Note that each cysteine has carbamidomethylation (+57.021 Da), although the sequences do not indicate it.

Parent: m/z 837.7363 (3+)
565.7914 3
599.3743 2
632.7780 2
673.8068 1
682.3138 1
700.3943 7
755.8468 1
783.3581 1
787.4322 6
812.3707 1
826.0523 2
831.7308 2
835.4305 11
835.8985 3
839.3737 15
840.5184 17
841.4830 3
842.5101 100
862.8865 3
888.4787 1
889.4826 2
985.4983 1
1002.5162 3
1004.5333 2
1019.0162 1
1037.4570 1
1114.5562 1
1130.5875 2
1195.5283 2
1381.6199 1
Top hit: EESEPSHIQSASVQNTSPQNTLK 0.90
Modified residues: none
Precursor error: -0.6 ppm
Intensity explained: 19%
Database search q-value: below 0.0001
Measured neutral mass: 2510.187 Da
Residues whose order the peaks leave open: E1-E4, P5-Q9, S10-A11, S12-V13, P18-K23
Identified fragments: y6 = 700.3943, y7 = 787.4322, y8 = 888.4787, y9 = 1002.5162, y10 = 1130.5875, y10++ = 565.7914, y19++ = 1019.0162, b9 = 1037.4570, b11 = 1195.5283, b13 = 1381.6199, b15++ = 812.3707, b16++ = 862.8865, y9-NH3 = 985.4983, b12-H2O++ = 632.7780, b13-H2O++ = 682.3138, parent-H2O+++ = 831.7308

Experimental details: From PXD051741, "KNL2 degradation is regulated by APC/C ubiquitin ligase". Sample origin: Arabidopsis thaliana. Cleavage enzyme: trypsin. The measurements were made on maXis.